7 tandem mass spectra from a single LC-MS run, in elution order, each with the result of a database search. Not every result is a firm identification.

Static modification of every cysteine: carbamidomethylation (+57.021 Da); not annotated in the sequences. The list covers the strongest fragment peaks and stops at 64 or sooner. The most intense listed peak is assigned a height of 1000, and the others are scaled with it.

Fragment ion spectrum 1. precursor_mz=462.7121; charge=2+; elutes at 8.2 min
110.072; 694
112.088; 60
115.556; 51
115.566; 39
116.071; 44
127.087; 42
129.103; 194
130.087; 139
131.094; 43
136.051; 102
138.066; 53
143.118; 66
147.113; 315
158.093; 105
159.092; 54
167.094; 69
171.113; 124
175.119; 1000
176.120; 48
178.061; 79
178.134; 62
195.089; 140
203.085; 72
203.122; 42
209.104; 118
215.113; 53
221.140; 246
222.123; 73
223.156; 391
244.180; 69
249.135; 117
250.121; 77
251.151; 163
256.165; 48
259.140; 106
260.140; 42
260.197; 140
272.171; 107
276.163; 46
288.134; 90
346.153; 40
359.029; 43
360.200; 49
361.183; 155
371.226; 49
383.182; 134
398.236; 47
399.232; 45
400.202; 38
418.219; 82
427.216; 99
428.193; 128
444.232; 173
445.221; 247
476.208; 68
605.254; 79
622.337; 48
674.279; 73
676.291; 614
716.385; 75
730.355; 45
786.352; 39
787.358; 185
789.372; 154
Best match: HIAED(-h2o)SDR, 0.15; HIAEDSD(-h2o)R, 0.15; HIAEDS(-h2o)DR, 0.05; HIAE(-h2o)DSDR, 0.05
Peak identities, taking the likeliest candidate: 110.072 (immonium H), 112.088 (immonium R-NH3), 158.093 (y1-NH3), 175.119 (y1), 223.156 (a2), 251.151 (b2), 674.279 (y6), 787.358 (y7)

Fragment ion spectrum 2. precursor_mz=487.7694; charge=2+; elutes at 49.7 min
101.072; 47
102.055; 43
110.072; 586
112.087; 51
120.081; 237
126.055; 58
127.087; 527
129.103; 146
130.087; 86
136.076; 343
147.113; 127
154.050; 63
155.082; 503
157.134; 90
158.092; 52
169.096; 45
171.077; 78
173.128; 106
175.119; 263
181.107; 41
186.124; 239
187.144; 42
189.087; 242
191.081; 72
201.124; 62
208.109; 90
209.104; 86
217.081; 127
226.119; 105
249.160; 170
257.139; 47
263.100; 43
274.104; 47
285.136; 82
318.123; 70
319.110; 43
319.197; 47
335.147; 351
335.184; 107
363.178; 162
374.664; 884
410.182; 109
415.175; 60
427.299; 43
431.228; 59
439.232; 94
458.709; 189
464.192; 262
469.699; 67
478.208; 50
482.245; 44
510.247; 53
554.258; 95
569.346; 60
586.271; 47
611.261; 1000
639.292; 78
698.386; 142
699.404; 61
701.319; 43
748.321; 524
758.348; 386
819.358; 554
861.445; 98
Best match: LYEHLTAK, 0.75
Peak identities: 102.055 (immonium E), 110.072 (immonium H), 129.103 (y1-H2O), 130.087 (y1-NH3), 136.076 (immonium Y), 147.113 (y1), 201.124 (y2-NH3), 249.160 (a2), 319.197 (y3), 431.228 (y7++), 569.346 (y5), 698.386 (y6), 861.445 (y7)

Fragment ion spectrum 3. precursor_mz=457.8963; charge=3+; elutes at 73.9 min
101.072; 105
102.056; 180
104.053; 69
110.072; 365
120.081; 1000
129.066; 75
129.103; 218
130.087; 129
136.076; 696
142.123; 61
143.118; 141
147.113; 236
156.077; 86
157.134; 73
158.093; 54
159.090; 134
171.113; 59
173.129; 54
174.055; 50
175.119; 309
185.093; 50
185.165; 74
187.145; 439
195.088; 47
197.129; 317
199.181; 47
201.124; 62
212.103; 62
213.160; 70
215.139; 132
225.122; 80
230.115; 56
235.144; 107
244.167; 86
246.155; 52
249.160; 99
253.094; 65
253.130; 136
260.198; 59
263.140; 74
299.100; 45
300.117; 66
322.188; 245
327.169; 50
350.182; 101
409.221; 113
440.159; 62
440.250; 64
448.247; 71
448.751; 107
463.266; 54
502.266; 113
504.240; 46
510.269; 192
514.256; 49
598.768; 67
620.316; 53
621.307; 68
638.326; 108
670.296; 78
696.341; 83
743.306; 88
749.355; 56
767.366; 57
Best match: TIDTTAEQTSFR at M+2, 0.99
Mods: none
Elemental formula: C57H92N16O23
Species: Homo sapiens
Order taken from the database: T1-I2, D3-A6
Peak identities: 101.072 (immonium Q), 102.056 (immonium E), 120.081 (immonium F), 158.093 (y1-NH3), 175.119 (y1), 187.145 (a2), 197.129 (b2-H2O), 215.139 (b2), 322.188 (y2), 409.221 (y3), 510.269 (y4), 514.256 (b5-H2O), 620.316 (y5-H2O), 638.326 (y5), 749.355 (y6-H2O), 767.366 (y6)

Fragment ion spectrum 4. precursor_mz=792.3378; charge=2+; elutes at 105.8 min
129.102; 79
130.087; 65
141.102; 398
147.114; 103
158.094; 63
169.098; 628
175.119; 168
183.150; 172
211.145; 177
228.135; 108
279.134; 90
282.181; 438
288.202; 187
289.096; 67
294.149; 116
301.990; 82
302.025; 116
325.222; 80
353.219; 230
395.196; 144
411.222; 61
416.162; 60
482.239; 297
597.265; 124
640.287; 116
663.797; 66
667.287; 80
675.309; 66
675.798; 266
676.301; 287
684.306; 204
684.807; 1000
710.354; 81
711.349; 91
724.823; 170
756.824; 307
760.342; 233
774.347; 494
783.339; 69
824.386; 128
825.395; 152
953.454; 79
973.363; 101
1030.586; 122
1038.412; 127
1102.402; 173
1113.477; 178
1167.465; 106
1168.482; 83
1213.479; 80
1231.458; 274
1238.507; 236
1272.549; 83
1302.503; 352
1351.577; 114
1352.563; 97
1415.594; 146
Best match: APLAEEW(diox)DNMTM(ox)K, 0.85
Mods: dioxidation on W7 and oxidation on M12
Elemental formula: C66H102N16O25S2
Species: Homo sapiens
Order taken from the database: W7-D8, N9-M10
Peak identities: 129.102 (y1-H2O), 130.087 (y1-NH3), 141.102 (a2), 147.114 (y1), 169.098 (b2), 282.181 (b3), 294.149 (y2), 325.222 (a4), 353.219 (b4), 395.196 (y3), 411.222 (internal PLAE), 640.287 (y5), 724.823 (y12-CH4SO++), 756.824 (y12++), 760.342 (precursor-CH4SO++), 783.339 (precursor-H2O++), 973.363 (y7), 1102.402 (y8), 1167.465 (y9-CH4SO), 1231.458 (y9), 1238.507 (y10-CH4SO), 1302.503 (y10), 1415.594 (y11)

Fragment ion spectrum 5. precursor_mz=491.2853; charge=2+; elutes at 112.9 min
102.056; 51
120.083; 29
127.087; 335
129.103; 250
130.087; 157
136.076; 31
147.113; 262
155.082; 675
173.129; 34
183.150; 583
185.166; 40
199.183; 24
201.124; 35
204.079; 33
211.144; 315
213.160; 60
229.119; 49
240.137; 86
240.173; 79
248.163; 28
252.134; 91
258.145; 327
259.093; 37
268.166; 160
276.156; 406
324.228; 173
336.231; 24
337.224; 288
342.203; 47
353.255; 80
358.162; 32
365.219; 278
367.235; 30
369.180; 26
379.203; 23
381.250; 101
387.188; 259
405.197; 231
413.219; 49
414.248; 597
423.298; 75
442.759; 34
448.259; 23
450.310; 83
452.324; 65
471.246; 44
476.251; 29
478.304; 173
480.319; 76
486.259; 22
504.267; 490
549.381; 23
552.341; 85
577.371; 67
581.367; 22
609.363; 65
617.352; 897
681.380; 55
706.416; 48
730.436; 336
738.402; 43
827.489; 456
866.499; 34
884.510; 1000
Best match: PGPIIVEEK, 0.99
Mods: none
Elemental formula: C45H76N10O14
Species: Homo sapiens
Cleavage: one end was not made by the enzyme
Order taken from the database: none
Peak identities: 102.056 (immonium E), 127.087 (a2), 129.103 (y1-H2O), 130.087 (y1-NH3), 147.113 (y1), 155.082 (b2), 183.150 (internal PI-CO), 185.166 (internal IV-CO), 201.124 (internal VE-CO), 211.144 (internal PI), 213.160 (internal IV), 229.119 (internal VE), 252.134 (b3), 258.145 (y2-H2O), 259.093 (internal EE), 268.166 (internal GPI), 276.156 (y2), 324.228 (internal PII), 337.224 (a4), 342.203 (internal IVE), 358.162 (internal VEE), 365.219 (b4), 381.250 (internal GPII), 387.188 (y3-H2O), 405.197 (y3), 414.248 (y7++), 423.298 (internal PIIV), 442.759 (y8++), 450.310 (a5), 471.246 (internal IVEE), 478.304 (b5), 486.259 (y4-H2O), 504.267 (y4), 552.341 (internal PIIVE), 577.371 (b6), 617.352 (y5), 681.380 (internal PIIVEE), 706.416 (b7), 730.436 (y6), 827.489 (y7), 866.499 (y8-H2O), 884.510 (y8)

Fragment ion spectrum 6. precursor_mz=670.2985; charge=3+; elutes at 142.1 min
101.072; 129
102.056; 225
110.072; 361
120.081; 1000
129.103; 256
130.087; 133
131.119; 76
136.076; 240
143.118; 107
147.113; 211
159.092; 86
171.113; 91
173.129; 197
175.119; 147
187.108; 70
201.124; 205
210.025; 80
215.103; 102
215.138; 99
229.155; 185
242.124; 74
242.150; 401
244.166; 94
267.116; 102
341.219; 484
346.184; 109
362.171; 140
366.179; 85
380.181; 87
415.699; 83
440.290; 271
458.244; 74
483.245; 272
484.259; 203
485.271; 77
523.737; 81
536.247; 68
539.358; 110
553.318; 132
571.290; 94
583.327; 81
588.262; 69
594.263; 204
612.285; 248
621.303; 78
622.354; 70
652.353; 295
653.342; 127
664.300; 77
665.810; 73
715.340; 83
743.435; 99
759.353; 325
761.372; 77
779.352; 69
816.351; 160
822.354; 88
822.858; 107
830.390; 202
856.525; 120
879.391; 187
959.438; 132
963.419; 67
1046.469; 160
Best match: LDHSTDFFSEAFEHNGR, 0.99
Mods: none
Elemental formula: C88H121N25O30
Species: Homo sapiens
Order taken from the database: L1-D2, S4-F7, N15-G16
Peak identities: 102.056 (immonium E), 110.072 (immonium H), 120.081 (immonium F), 175.119 (y1), 201.124 (a2), 242.124 (y4++), 346.184 (y3), 366.179 (b3), 380.181 (y6++), 415.699 (y7++), 483.245 (y4), 523.737 (y9++), 536.247 (b5-H2O), 588.262 (y10-H2O++), 594.263 (y15+++), 612.285 (y5), 664.300 (precursor-H2O+++), 759.353 (y6), 816.351 (b7), 822.354 (y14++), 822.858 (y14++ isotope), 830.390 (y7), 959.438 (y8), 963.419 (b8), 1046.469 (y9)

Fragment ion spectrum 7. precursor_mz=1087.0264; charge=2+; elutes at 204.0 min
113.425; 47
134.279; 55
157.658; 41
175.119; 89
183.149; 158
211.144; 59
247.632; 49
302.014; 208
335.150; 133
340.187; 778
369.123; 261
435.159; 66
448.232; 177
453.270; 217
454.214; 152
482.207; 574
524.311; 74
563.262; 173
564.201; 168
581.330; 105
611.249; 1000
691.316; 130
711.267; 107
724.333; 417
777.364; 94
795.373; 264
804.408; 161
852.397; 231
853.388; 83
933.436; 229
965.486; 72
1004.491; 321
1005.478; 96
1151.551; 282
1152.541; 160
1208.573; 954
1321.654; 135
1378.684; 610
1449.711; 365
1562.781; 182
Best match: CQ(-nh3)PLELAGLGFAELQDLCR, 0.70
Peak identities: 175.119 (y1), 183.149 (internal PL-CO), 211.144 (internal PL), 335.150 (y2), 340.187 (internal PLE), 369.123 (b3), 448.232 (y3), 453.270 (internal PLEL), 454.214 (a4), 482.207 (b4), 524.311 (internal PLELA), 563.262 (y4), 581.330 (internal PLELAG), 611.249 (b5), 691.316 (y5), 724.333 (b6), 777.364 (b7-H2O), 795.373 (b7), 804.408 (y6), 852.397 (b8), 933.436 (y7), 965.486 (b9), 1004.491 (y8), 1005.478 (b10-NH3), 1151.551 (y9), 1152.541 (b11-NH3), 1208.573 (y10), 1321.654 (y11), 1378.684 (y12), 1449.711 (y13), 1562.781 (y14)

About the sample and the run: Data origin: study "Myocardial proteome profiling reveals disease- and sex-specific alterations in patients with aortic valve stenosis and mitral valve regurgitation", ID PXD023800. The origin of the sample is Homo sapiens. Sample conditions: run type: pooled QC; method: Q Exactive HF-X, label-free data-dependent acquisition, unfractionated. The proteins had been digested by trypsin. Note that fragmentation was by HCD.